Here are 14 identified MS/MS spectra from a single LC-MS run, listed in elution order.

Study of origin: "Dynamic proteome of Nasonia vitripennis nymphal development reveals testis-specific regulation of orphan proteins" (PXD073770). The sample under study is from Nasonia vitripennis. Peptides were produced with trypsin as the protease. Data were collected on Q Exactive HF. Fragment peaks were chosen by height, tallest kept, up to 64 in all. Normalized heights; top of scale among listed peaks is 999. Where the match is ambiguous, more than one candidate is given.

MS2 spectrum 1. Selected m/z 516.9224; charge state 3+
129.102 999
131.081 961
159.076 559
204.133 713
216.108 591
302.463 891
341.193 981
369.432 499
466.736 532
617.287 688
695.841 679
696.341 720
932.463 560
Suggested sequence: ASSKDQPTQQHHGK
P(correct): 0.90
Not ruled out: none found
Mods: none
Error: +0.8 ppm
Matched intensity: 79%
Source protein: Thioredoxin domain-containing protein (100118209, A0A7M7H2L4)
Stretches of unproven order: A1-S2, S3-Q6, P7-H11, G13-K14
Peak assignments:
* 204.133 = y_2
* 341.193 = y_3
* 932.463 = y_8
* 466.736 = y_8^2+
* 695.841 = y_12^2+
* 159.076 = b_2
* 617.287 = b_6
* 129.102 = y_1-18
* 131.081 = a_2
* 696.341 = y_12^2+ isotope

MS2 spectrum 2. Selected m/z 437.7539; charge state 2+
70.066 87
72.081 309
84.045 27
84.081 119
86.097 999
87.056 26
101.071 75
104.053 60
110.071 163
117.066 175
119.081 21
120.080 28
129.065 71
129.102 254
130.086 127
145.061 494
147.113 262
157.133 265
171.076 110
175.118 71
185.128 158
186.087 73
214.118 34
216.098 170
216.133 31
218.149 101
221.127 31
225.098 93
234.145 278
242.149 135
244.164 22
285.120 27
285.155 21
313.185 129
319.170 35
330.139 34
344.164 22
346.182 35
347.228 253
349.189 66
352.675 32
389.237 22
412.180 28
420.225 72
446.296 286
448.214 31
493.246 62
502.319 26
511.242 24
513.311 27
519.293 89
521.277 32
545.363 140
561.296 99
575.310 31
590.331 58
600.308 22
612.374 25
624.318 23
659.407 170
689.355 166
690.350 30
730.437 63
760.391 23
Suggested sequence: SGANVVLSK
P(correct): 0.99
Not ruled out: none found
Mods: none
Error: +1.4 ppm
Matched intensity: 63%
Source protein: T-complex protein 1 subunit eta (A0A7M6UCQ1)
Stretches of unproven order: S1-G2
Peak assignments:
* 147.113 = y_1
* 234.145 = y_2
* 347.228 = y_3
* 446.296 = y_4
* 545.363 = y_5
* 659.407 = y_6
* 145.061 = b_2
* 216.098 = b_3
* 330.139 = b_4
* 129.102 = y_1-18
* 130.086 = y_1-17
* 216.133 = y_2-18
* 412.180 = b_5-17
* 117.066 = a_2
* 101.071 = int GA-28
* 129.065 = int GA
* 186.087 = int AN
* 214.118 = int NV
* 285.155 = int ANV
* 72.081 = V immonium
* 84.081 = K-17 immonium
* 86.097 = L/I immonium
* 87.056 = N immonium
Likely co-fragmented peptide: LAGALESGR/2 at m/z 437.24, with y_1 175.118, b_2 185.128, b_3 242.149, b_4 313.185, y_3 319.170, y_4 448.214, y_5 561.296, y_7 689.355, y_8 760.391

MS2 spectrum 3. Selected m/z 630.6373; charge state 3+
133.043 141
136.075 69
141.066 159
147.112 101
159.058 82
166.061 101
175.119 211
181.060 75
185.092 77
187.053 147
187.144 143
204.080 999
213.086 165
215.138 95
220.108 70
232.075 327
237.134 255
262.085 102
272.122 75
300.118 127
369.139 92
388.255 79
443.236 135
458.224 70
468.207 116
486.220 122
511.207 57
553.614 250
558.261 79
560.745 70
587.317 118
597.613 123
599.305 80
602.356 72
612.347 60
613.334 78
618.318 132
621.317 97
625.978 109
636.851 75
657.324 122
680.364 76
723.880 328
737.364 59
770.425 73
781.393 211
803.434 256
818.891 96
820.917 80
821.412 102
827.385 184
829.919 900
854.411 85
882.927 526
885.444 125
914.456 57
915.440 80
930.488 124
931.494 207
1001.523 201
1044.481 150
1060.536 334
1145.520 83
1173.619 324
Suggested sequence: C[+57.0215]APDSSVIEQGKNESLR
P(correct): 0.99
Not ruled out: none found
Mods: carbamidomethylation on C1
Error: -2.5 ppm
Matched intensity: 55%
Source protein: Ryanodine receptor (A0A7M7T6K6)
Stretches of unproven order: C1-A2, G11-K12, N13-L16
Peak assignments:
* 175.119 = y_1
* 618.318 = y_5
* 803.434 = y_7
* 931.494 = y_8
* 1060.536 = y_9
* 1173.619 = y_10
* 587.317 = y_10^2+
* 636.851 = y_11^2+
* 680.364 = y_12^2+
* 723.880 = y_13^2+
* 781.393 = y_14^2+
* 829.919 = y_15^2+
* 553.614 = y_15^3+
* 232.075 = b_2
* 820.917 = y_15-18^2+
* 821.412 = y_15-17^2+
* 133.043 = a_1
* 204.080 = a_2
* 185.092 = int PD-28
* 213.086 = int PD
* 300.118 = int PDS
* 486.220 = int PDSSV
* 599.305 = int PDSSVI

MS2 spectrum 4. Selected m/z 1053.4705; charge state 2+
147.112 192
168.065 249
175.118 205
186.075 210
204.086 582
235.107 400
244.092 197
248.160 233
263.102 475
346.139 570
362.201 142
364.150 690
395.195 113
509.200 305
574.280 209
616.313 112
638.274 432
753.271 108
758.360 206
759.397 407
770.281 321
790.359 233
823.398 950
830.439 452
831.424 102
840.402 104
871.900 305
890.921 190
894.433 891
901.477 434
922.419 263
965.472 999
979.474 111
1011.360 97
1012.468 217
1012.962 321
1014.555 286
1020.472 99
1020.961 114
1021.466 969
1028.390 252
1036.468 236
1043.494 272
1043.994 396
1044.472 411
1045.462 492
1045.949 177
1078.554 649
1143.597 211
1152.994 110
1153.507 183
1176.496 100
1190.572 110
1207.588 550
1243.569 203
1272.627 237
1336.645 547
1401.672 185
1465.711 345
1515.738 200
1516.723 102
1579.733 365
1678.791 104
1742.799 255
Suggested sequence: DFTYNEEELAAGKNEM[+15.9949]TK
P(correct): 0.99
Not ruled out: none found
Mods: oxidation on M16
Error: +0.3 ppm
Matched intensity: 68%
Stretches of unproven order: D1-F2, N5-E6, G12-K13, N14-E15
Peak assignments:
* 147.112 = y_1
* 248.160 = y_2
* 395.195 = y_3
* 638.274 = y_5
* 823.398 = y_7
* 894.433 = y_8
* 965.472 = y_9
* 1078.554 = y_10
* 1207.588 = y_11
* 1336.645 = y_12
* 1579.733 = y_14
* 790.359 = y_14^2+
* 1742.799 = y_15
* 871.900 = y_15^2+
* 922.419 = y_16^2+
* 263.102 = b_2
* 364.150 = b_3
* 1028.390 = b_8
* 574.280 = y_5-64
* 759.397 = y_7-64
* 830.439 = y_8-64
* 901.477 = y_9-64
* 1014.555 = y_10-64
* 1143.597 = y_11-64
* 1190.572 = y_11-17
* 1678.791 = y_15-64
* 346.139 = b_3-18
* 509.200 = b_4-18
* 753.271 = b_6-17
* 1011.360 = b_8-17
* 235.107 = a_2
* 1021.466 = prec-64^2+
* 1044.472 = prec-18^2+
* 244.092 = int NE

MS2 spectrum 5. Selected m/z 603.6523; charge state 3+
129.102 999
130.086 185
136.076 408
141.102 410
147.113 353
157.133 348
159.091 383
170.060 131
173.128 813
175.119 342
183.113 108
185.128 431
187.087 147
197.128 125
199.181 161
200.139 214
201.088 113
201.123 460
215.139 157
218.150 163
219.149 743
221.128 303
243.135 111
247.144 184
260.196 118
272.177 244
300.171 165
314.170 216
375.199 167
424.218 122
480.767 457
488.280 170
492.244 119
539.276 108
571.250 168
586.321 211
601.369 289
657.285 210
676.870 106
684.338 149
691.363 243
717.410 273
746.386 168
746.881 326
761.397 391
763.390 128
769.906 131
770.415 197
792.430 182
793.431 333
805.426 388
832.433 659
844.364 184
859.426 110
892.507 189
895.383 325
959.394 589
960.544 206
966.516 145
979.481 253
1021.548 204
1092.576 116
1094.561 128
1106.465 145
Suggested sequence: IWQSSLQNNHIIAER
P(correct): 0.99
Not ruled out: none found
Mods: none
Error: +1.2 ppm
Matched intensity: 17%
Source protein: LDLR chaperone MESD (100115873, A0A7M7G836)
Stretches of unproven order: I1-W2, S4-L6, N8-H10, A13-E14
Peak assignments:
* 175.119 = y_1
* 375.199 = y_3
* 488.280 = y_4
* 601.369 = y_5
* 966.516 = y_8
* 1094.561 = y_9
* 691.363 = y_12^2+
* 300.171 = b_2
* 539.276 = y_9-17^2+
* 746.386 = y_13-18^2+
* 746.881 = y_13-17^2+
* 272.177 = a_2
* 159.091 = W immonium

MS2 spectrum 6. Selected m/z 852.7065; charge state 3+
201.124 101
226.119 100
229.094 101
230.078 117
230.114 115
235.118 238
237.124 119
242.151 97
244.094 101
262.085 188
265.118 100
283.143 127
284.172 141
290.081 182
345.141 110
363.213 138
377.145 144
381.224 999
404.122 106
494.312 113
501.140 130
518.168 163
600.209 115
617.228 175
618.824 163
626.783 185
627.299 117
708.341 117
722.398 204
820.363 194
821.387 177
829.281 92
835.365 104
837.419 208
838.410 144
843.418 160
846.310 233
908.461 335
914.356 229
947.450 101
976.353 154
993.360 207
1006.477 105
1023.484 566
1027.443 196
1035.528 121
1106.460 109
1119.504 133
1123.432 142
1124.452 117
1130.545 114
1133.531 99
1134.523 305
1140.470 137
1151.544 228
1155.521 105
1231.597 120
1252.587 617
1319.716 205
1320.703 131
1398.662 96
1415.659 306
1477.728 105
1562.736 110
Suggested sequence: C[+57.0215]ENNVNDFFYTQDADNNLPHK picked at isotope +1
P(correct): 0.90
Not ruled out: none found
Mods: carbamidomethylation on C1
Matched intensity: 67%
Stretches of unproven order: C1-E2, N6-D7, H20-K21
Peak assignments:
* 284.172 = y_2
* 381.224 = y_3
* 494.312 = y_4
* 722.398 = y_6
* 837.419 = y_7
* 908.461 = y_8
* 1023.484 = y_9
* 1151.544 = y_10
* 1252.587 = y_11
* 1415.659 = y_12
* 708.341 = y_12^2+
* 1562.736 = y_13
* 1133.531 = y_19^2+
* 290.081 = b_2
* 404.122 = b_3
* 518.168 = b_4
* 617.228 = b_5
* 846.310 = b_7
* 993.360 = b_8
* 363.213 = y_3-18
* 1006.477 = y_9-17
* 1134.523 = y_10-17
* 501.140 = b_4-17
* 600.209 = b_5-17
* 829.281 = b_7-17
* 976.353 = b_8-17
* 1123.432 = b_9-17
* 262.085 = a_2
* 229.094 = int NN
* 230.078 = int ND
* 230.114 = int TQ
* 235.118 = int PH
* 237.124 = int YT-28
* 244.094 = int EN
* 265.118 = int YT
* 345.141 = int TQD
* 377.145 = int NDF

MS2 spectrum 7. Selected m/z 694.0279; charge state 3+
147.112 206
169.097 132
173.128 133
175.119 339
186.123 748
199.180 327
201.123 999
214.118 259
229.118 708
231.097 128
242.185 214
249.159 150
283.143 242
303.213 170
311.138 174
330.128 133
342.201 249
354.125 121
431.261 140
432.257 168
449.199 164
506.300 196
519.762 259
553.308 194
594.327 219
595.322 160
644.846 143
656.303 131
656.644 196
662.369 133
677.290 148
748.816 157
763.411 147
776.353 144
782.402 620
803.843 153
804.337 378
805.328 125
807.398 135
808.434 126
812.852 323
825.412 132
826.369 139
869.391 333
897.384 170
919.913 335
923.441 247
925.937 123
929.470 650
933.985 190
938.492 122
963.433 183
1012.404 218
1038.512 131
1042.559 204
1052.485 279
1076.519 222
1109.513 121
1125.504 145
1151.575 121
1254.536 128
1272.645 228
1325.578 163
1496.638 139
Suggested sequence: NVTKDHITEIFSTYGNIK
P(correct): 0.90
Not ruled out: none found
Mods: none
Error: -0.9 ppm
Matched intensity: 29%
Source protein: RRM domain-containing protein (A0A7M7QN73)
Stretches of unproven order: N1-V2, T3-I7, T8-E9, S12-T13, G15-I17
Peak assignments:
* 147.112 = y_1
* 431.261 = y_4
* 594.327 = y_5
* 782.402 = y_7
* 929.470 = y_8
* 1042.559 = y_9
* 1272.645 = y_11
* 933.985 = y_16^2+
* 214.118 = b_2
* 808.434 = b_7
* 1038.512 = b_9
* 519.762 = b_9^2+
* 825.412 = b_14^2+
* 242.185 = y_2-18
* 186.123 = a_2
Likely co-fragmented peptide: DIIIQDDDVEC[+57.0215]TMVEKR/3 at m/z 693.66, with y_1 175.119, b_2 229.118, y_2 303.213, b_3 342.201, y_3 432.257, y_5 662.369, y_6 763.411, y_7 923.441, y_8 1052.485, y_12 1496.638

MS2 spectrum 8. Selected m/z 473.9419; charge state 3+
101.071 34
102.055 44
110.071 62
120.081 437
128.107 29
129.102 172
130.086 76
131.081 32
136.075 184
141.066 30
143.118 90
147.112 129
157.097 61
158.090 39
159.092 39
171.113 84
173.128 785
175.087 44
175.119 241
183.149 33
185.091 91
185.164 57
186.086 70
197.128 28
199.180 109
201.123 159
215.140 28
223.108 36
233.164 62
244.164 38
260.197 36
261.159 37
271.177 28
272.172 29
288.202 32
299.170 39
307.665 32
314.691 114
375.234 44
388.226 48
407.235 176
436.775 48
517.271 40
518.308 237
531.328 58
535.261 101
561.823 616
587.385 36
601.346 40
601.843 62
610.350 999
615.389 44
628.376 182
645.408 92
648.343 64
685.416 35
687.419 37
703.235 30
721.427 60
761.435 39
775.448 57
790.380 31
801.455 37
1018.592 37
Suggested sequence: SLPSYARPIFLR
P(correct): 0.99
Not ruled out: none found
Mods: none
Error: +0.3 ppm
Matched intensity: 68%
Source protein: Very long-chain fatty acid transport protein (A0A7M7TCC7)
Stretches of unproven order: S1-L2, A6-R7, P8-F10
Peak assignments:
* 175.119 = y_1
* 288.202 = y_2
* 645.408 = y_5
* 436.775 = y_7^2+
* 518.308 = y_8^2+
* 561.823 = y_9^2+
* 610.350 = y_10^2+
* 407.235 = y_10^3+
* 201.123 = b_2
* 158.090 = y_1-17
* 271.177 = y_2-17
* 531.328 = y_4-17
* 628.376 = y_5-17
* 314.691 = y_5-17^2+
* 601.346 = y_10-18^2+
* 173.128 = a_2
* 157.097 = int PS-28
* 185.091 = int PS
* 233.164 = int IF-28
* 261.159 = int IF
* 120.081 = F immonium
* 136.075 = Y immonium

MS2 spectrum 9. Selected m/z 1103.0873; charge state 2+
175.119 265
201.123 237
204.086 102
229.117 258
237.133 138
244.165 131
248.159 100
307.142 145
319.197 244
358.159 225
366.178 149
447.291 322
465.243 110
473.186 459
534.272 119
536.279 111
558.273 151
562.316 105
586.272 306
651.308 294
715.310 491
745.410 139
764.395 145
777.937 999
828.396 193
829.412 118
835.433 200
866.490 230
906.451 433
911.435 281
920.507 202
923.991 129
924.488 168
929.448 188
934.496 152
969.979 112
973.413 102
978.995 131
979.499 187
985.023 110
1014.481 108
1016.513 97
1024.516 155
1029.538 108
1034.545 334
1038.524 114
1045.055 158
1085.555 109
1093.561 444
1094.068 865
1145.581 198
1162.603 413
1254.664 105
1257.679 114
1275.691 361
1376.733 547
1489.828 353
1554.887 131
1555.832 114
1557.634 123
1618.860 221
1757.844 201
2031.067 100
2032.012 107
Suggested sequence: VHEVADIAVANANAAVSELRR
P(correct): 0.90
Not ruled out: none found
Mods: none
Error: -2.8 ppm
Matched intensity: 30%
Stretches of unproven order: V1-H2, A10-R20
Peak assignments:
* 175.119 = y_1
* 1554.887 = y_15
* 777.937 = y_15^2+
* 920.507 = y_18^2+
* 985.023 = y_19^2+
* 237.133 = b_2
* 366.178 = b_3
* 465.243 = b_4
* 536.279 = b_5
* 651.308 = b_6
* 764.395 = b_7
* 835.433 = b_8
* 934.496 = b_9
* 2031.067 = b_20
* 1254.664 = y_12-17
* 1045.055 = y_20-17^2+
* 1094.068 = prec-18^2+
Likely co-fragmented peptide: DLEDLELTIQKSEQDKATK/2 at m/z 1102.57, with b_2 229.117, y_2 248.159, y_3 319.197, b_3 358.159, y_4 447.291, b_4 473.186, y_5 562.316, b_5 586.272, b_6 715.310, b_7 828.396, y_8 906.451, b_8 929.448, y_9 1034.545, y_10 1162.603, y_11 1275.691, y_12 1376.733, y_13 1489.828, y_14 1618.860, b_15 1757.844

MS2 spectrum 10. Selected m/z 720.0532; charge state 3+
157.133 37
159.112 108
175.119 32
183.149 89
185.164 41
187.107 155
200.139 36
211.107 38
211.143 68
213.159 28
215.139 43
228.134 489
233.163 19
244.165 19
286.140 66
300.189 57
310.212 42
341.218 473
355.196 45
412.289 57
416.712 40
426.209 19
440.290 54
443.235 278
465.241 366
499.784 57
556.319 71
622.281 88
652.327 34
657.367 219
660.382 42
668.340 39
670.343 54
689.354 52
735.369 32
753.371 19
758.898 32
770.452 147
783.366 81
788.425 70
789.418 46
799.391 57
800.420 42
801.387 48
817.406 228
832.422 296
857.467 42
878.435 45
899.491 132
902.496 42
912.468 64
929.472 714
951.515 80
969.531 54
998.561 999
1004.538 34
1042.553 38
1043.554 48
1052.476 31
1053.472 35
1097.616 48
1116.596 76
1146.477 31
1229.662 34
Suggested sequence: SVIPEKDVTFLPPITQMDK
P(correct): 0.90
Not ruled out: none found
Mods: none
Error: -0.6 ppm
Matched intensity: 34%
Source protein: Fumarylacetoacetase-like C-terminal domain-containing protein (A0A7M7LK11)
Stretches of unproven order: S1-V2, P4-T9, T15-K19
Peak assignments:
* 622.281 = y_5
* 735.369 = y_6
* 832.422 = y_7
* 416.712 = y_7^2+
* 929.472 = y_8
* 465.241 = y_8^2+
* 1042.553 = y_9
* 187.107 = b_2
* 300.189 = b_3
* 969.531 = b_9
* 1116.596 = b_10
* 1229.662 = b_11
* 951.515 = b_9-18
* 159.112 = a_2
* 310.212 = int VIP
* 355.196 = int PEK
* 668.340 = int PPITQM
* 670.343 = int PEKDVT
* 1043.554 = y_9 isotope

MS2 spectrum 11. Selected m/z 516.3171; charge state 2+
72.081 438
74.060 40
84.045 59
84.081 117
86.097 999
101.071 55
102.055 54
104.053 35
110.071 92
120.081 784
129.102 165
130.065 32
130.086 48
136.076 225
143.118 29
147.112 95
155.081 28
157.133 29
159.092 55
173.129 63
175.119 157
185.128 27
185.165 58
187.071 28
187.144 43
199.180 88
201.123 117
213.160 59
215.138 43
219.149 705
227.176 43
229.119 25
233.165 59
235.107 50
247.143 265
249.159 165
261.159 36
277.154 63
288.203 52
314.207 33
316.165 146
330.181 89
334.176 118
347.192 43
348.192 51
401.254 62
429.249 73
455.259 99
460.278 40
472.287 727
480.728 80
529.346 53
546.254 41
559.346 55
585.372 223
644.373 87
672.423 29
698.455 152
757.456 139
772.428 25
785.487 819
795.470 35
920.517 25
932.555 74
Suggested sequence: VFSLIPSLR
P(correct): 0.99
Not ruled out: none found
Mods: none
Error: +2.1 ppm
Matched intensity: 72%
Stretches of unproven order: P6-S7
Peak assignments:
* 175.119 = y_1
* 288.203 = y_2
* 472.287 = y_4
* 585.372 = y_5
* 698.455 = y_6
* 785.487 = y_7
* 932.555 = y_8
* 247.143 = b_2
* 334.176 = b_3
* 455.259 = y_4-17
* 316.165 = b_3-18
* 429.249 = b_4-18
* 219.149 = a_2
* 173.129 = int SL-28
* 199.180 = int LI-28
* 201.123 = int SL
* 227.176 = int LI
* 235.107 = int FS
* 314.207 = int SLI
* 330.181 = int FSL-18
* 348.192 = int FSL
* 72.081 = V immonium
* 86.097 = L/I immonium
* 120.081 = F immonium
Likely co-fragmented peptide: LYLDALIGR/2 at m/z 517.31, with b_2 277.154, y_5 529.346, y_6 644.373, y_7 757.456, y_8 920.517

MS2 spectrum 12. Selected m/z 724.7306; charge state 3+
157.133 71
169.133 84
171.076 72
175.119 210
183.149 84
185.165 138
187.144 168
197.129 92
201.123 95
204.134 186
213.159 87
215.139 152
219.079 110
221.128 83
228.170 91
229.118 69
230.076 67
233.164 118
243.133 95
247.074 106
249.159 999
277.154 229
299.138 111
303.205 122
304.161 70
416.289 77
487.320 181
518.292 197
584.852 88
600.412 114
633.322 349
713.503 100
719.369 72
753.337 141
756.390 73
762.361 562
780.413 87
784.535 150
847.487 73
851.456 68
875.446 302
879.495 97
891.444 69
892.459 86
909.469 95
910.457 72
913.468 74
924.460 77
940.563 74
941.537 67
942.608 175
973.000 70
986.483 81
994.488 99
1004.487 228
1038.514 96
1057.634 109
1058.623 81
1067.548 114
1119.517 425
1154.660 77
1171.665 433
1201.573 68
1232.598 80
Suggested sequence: VKLKLEQTLDELEDTLER
P(correct): 0.99
Not ruled out: none found
Mods: none
Error: +0.7 ppm
Matched intensity: 30%
Stretches of unproven order: V1-K2, L3-T8, T15-L16
Peak assignments:
* 175.119 = y_1
* 304.161 = y_2
* 518.292 = y_4
* 633.322 = y_5
* 762.361 = y_6
* 875.446 = y_7
* 1004.487 = y_8
* 1119.517 = y_9
* 1232.598 = y_10
* 973.000 = y_16^2+
* 228.170 = b_2
* 584.852 = b_10^2+
* 986.483 = y_8-18

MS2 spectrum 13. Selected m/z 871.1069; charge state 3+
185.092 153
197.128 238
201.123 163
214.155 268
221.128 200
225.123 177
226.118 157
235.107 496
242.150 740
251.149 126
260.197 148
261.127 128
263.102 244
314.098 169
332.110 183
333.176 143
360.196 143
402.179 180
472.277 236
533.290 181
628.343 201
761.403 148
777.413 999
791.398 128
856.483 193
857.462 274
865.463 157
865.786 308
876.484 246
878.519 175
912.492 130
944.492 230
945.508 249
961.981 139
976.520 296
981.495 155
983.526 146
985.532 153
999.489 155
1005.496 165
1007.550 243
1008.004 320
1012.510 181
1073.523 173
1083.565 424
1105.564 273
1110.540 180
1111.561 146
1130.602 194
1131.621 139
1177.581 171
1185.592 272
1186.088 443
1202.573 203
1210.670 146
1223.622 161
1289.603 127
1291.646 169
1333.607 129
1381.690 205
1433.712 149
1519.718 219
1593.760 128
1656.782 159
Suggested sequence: IQC[+57.0215]PVMILHAEDDNVVPFSLGEK
P(correct): 0.90
Not ruled out: none found
Mods: carbamidomethylation on C3
Error: +6.4 ppm
Matched intensity: 25%
Stretches of unproven order: I1-Q2, P4-L8, A10-V15, P17-F18, S19-L20, G21-K23
Peak assignments:
* 333.176 = y_3
* 533.290 = y_5
* 777.413 = y_7
* 876.484 = y_8
* 1519.718 = y_14
* 1656.782 = y_15
* 1105.564 = y_20^2+
* 242.150 = b_2
* 402.179 = b_3
* 225.123 = b_2-17
* 214.155 = a_2

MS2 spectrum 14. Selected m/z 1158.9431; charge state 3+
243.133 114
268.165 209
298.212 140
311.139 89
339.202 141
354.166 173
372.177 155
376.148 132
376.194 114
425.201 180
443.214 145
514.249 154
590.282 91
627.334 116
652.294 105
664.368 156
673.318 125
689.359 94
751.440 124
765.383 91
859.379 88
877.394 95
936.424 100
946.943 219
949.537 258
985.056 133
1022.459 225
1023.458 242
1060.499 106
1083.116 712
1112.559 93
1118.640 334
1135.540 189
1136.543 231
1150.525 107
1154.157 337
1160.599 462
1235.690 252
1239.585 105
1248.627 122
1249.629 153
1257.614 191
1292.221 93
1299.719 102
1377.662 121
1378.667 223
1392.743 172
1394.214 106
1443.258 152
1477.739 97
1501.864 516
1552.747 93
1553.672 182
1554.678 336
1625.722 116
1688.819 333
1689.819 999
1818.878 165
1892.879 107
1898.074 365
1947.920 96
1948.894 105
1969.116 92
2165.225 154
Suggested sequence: ELEAFTGEQYAAPVAPVAEPPKFITQITDITK
P(correct): 0.90
Not ruled out: none found
Mods: none
Error: +3.0 ppm
Matched intensity: 43%
Stretches of unproven order: E1-L2, G7-E8, P13-V14, P16-E19, P20-K32
Peak assignments:
* 1501.864 = y_13
* 751.440 = y_13^2+
* 1898.074 = y_17
* 949.537 = y_17^2+
* 1969.116 = y_18
* 985.056 = y_18^2+
* 2165.225 = y_20
* 1083.116 = y_20^2+
* 1118.640 = y_21^2+
* 1154.157 = y_22^2+
* 1235.690 = y_23^2+
* 1299.719 = y_24^2+
* 1392.743 = y_26^2+
* 1443.258 = y_27^2+
* 243.133 = b_2
* 372.177 = b_3
* 443.214 = b_4
* 590.282 = b_5
* 877.394 = b_8
* 354.166 = b_3-18
* 425.201 = b_4-18
* 673.318 = b_6-18
* 859.379 = b_8-18
* 268.165 = int APV
* 339.202 = int AAPV
Likely co-fragmented peptide: LIAAEEPDVEILSMDEALGSGR/2 at m/z 1158.08, with b_3 298.212, y_4 376.194, b_6 627.334, y_7 689.359, y_10 1022.459, y_11 1135.540, y_12 1248.627, y_13 1377.662, y_16 1688.819